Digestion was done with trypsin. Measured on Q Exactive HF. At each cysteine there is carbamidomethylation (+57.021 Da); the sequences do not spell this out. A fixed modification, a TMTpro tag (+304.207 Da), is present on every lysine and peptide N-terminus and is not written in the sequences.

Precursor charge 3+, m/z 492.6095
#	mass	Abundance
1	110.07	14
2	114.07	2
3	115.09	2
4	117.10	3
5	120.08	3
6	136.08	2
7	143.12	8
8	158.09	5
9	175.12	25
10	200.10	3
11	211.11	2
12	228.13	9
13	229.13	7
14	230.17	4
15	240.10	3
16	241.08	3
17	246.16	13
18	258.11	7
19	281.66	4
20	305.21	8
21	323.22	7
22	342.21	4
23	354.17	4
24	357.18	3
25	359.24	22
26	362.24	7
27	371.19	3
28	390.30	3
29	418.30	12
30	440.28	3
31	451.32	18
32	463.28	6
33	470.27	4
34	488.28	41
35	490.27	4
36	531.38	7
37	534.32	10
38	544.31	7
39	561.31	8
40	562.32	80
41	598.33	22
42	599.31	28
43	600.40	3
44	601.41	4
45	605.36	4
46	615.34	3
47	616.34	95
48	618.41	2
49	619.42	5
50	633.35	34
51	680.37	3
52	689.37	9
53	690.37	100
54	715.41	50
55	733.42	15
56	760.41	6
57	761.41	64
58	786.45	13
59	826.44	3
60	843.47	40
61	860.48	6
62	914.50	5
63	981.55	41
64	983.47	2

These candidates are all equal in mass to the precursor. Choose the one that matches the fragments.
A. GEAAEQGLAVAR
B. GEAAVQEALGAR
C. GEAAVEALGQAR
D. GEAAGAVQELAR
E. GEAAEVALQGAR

GEAAGAVQELAR, listed as D. Matched b and y ions by option: 7 for A, 9 for B, 7 for C, 15 for D and 7 for E.

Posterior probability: 0.99
Peak assignments: y1-NH3+ 158.09 | y1+ 175.12 | int AAG 200.10 | int VQ 228.13 | y2-NH3+ 229.13 | int QE-H2O 240.10 | y2+ 246.16 | int QE 258.11 | intact tag 305.21 | y3-NH3+ 342.21 | int VQE 357.18 | y3+ 359.24 | b1+ 362.24 | int QEL 371.19 | a2+ 463.28 | y4-H2O+ 470.27 | y4+ 488.28 | a3+ 534.32 | b3-H2O+ 544.31 | b3+ 562.32 | y5-H2O+ 598.33 | y5-NH3+ 599.31 | a4+ 605.36 | b4-H2O+ 615.34 | y5+ 616.34 | b4+ 633.35 | b5+ 690.37 | y6+ 715.41 | a6+ 733.42 | b6+ 761.41 | y7+ 786.45 | y8-NH3+ 826.44 | y8+ 843.47 | b7+ 860.48 | y9+ 914.50